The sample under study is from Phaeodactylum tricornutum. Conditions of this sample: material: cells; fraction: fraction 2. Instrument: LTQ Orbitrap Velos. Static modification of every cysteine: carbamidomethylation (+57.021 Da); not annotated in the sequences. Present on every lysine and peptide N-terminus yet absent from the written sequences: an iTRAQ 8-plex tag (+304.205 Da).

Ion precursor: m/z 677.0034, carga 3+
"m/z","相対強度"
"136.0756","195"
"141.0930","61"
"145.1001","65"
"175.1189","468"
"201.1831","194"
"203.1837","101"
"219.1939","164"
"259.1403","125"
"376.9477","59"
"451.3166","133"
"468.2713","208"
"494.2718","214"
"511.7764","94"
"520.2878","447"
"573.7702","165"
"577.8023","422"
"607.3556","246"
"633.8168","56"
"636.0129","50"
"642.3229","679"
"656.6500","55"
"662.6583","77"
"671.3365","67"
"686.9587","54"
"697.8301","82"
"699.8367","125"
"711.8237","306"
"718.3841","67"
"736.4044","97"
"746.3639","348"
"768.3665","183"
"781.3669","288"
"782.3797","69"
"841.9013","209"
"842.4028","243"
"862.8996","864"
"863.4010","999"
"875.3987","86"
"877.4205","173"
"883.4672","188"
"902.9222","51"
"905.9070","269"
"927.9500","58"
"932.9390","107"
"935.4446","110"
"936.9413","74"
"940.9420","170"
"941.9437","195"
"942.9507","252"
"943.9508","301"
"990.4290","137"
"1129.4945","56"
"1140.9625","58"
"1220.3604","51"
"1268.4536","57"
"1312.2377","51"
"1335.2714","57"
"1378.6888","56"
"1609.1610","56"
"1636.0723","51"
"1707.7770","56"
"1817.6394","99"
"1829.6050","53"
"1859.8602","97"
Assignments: 175.1189: y1+ +R, 494.2718: y4+ +FAT, 607.3556: y5+ +I, 736.4044: y6+ +E, 883.4672: y7+ +F, 520.2878: y8++ +R, 577.8023: y9++ +D, 642.3229: y10++ +E, 699.8367: y11++ +D, 781.3669: y12++ +Y, 468.2713: b1+ +Y, 746.3639: b3+ +YD, 875.3987: b4+ +E, 990.4290: b5+ +D, 573.7702: b6++ +R, 711.8237: b8++ +FE, 768.3665: b9++ +I, 841.9013: b10++ +F, 877.4205: b11++ +A, 927.9500: b12++ +T, 259.1403: y2-NH3+, 511.7764: y8-NH3++, 633.8168: y10-NH3++, 1129.4945: b6-NH3+, 671.3365: p-NH3+++, 136.0756: imm Y, 842.4028: b10++ M+1
Best hit: YYDEDRFEIFATR [0.99]
PTMs: only the fixed ones
Formula: C86[13C]7H133N22[15N]O28
Calculated mass: 2027.9896 Da
Precursor mass error: -0.6 ppm